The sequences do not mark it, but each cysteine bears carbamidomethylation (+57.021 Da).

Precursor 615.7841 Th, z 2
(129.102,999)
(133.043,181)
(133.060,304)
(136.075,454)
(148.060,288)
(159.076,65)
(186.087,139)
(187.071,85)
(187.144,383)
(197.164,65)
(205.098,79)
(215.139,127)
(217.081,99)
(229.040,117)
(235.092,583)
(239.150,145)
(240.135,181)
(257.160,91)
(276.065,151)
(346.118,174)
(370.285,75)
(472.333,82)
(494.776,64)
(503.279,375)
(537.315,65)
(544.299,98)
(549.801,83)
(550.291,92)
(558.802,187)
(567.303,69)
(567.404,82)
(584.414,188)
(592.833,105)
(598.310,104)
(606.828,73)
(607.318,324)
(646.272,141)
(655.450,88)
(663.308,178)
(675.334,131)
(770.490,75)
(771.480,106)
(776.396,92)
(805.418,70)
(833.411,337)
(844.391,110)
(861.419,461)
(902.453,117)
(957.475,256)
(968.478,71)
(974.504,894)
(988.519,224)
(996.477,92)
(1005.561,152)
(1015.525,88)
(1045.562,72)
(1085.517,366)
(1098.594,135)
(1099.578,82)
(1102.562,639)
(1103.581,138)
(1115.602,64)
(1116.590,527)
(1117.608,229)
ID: KAYGENIGYSE
Assignment confidence: 98%
Calculated mass: 1229.5564 Da; Explained intensity: 18%; Cleavages seen: 5 of 10; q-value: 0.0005; From protein: Sodium/potassium-transporting ATPase subunit beta-1 (ATP1B1, P05026); Location: 277-287; Measured neutral mass: 1229.554 Da; Residues whose order the peaks leave open: K1-N6
Assigned peaks: [(136.075, "imm. Y"), (148.060, "y1"), (217.081, "y2-H2O"), (235.092, "y2"), (663.308, "b6"), (776.396, "b7"), (805.418, "a8"), (833.411, "b8"), (968.478, "a9"), (996.477, "b9")]

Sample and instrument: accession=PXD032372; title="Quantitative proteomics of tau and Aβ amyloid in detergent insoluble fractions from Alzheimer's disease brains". The material is from Homo sapiens. Sample conditions: material: frontal cortex; clinical group: Alzheimer's disease. Digestion protease: Lys-N. How were the spectra acquired? On Orbitrap Eclipse, using HCD.